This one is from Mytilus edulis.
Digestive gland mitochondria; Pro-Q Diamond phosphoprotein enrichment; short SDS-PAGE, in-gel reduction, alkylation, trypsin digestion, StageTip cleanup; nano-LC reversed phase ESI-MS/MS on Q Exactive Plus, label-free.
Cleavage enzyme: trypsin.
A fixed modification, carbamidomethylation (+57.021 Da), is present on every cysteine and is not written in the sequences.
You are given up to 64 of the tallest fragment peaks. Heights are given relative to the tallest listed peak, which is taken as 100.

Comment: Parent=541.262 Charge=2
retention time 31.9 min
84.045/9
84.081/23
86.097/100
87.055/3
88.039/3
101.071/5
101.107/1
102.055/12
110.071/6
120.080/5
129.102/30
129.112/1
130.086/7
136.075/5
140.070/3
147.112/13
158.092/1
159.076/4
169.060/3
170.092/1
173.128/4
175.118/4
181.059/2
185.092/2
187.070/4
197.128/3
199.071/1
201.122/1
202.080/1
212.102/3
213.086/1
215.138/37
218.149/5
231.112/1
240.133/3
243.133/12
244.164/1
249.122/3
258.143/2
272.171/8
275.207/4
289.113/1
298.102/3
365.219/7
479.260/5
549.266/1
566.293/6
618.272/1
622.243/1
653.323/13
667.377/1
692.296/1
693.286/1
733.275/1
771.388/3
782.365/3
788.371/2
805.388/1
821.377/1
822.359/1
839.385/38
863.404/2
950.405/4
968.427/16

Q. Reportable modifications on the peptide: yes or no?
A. Modifications to report: none.

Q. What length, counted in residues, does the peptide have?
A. 10 residues.

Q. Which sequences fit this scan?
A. IEGESSNFAK [high, 99%]

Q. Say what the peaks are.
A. Imm-E-H2O = 84.05 | Imm-K-NH3 = 84.08 | Imm-L/I = 86.10 | Imm-N = 87.06 | Imm-K = 101.11 | Imm-E = 102.06 | Imm-F = 120.08 | y1-H2O = 129.10 | y1-NH3 = 130.09 | y1 = 147.11 | internal EG-CO = 159.08 | internal EG-H2O = 169.06 | internal EG = 187.07 | y2-NH3 = 201.12 | internal SN = 202.08 | a2 = 215.14 | y2 = 218.15 | b2 = 243.13 | internal SSN = 289.11 | y3 = 365.22 | y4 = 479.26 | y5-NH3 = 549.27 | y5 = 566.29 | y6 = 653.32 | y7 = 782.37 | y8-H2O = 821.38 | y8-NH3 = 822.36 | y8 = 839.39 | y9 = 968.43